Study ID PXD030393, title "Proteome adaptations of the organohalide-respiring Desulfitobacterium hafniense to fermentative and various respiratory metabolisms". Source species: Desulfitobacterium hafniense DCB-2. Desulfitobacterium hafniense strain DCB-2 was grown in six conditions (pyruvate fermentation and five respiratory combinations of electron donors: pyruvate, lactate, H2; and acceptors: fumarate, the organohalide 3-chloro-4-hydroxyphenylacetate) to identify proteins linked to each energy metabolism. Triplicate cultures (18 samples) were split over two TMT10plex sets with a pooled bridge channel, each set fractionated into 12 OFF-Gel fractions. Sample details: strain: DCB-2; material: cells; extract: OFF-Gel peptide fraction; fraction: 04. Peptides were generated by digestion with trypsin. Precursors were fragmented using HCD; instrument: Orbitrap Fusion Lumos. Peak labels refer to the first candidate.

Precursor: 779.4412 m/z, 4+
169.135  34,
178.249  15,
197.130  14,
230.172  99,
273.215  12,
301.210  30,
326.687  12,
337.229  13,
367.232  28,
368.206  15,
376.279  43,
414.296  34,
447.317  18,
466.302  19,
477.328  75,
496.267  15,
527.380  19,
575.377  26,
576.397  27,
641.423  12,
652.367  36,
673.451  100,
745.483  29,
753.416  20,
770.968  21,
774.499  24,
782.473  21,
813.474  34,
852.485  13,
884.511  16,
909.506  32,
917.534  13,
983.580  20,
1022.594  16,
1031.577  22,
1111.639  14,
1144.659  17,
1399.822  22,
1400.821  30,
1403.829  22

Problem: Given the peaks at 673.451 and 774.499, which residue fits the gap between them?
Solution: The distance between the peaks is 101.048, which fits the residue mass of threonine (T), 101.048.

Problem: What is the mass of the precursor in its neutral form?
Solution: The neutral mass is 3113.736 Da, from (m/z − 1.00728) × 4.

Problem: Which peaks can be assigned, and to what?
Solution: 376.279 [y1 +K(tmt)] | 477.328 [y2 +T] | 576.397 [y3 +V] | 673.451 [y4 +P] | 337.229 [y4^2+] | 774.499 [y5 +T] | 367.232 [b1 +(tmt)-H] | 466.302 [b2 +V] | 652.367 [b4 +AD] | 326.687 [b4^2+] | 753.416 [b5 +T] | 852.485 [b6 +V] | 909.506 [b7 +G] | 1022.594 [b8 +L] | 368.206 [b5-H2O^2+] | 169.135 [internal-PV-CO] | 197.130 [internal-PV] | 230.172 [tag ion]

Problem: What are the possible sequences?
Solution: (tmt)-HVADTVGLM(ox)TK(tmt)PVEEC(cam)VTPVTK(tmt) [good] / (tmt)-HVADTVGLMTK(tmt)P(ox)VEEC(cam)VTPVTK(tmt) [speculative]
Same sequence; the site is what is uncertain.

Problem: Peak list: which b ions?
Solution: b1, b2, b4, b5, b6, b7 and b8.

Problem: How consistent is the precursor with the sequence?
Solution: Using the theoretical m/z of 779.4341, one obtains an error of +9.1 ppm.

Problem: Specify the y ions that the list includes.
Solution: y1, y2, y3, y4 and y5.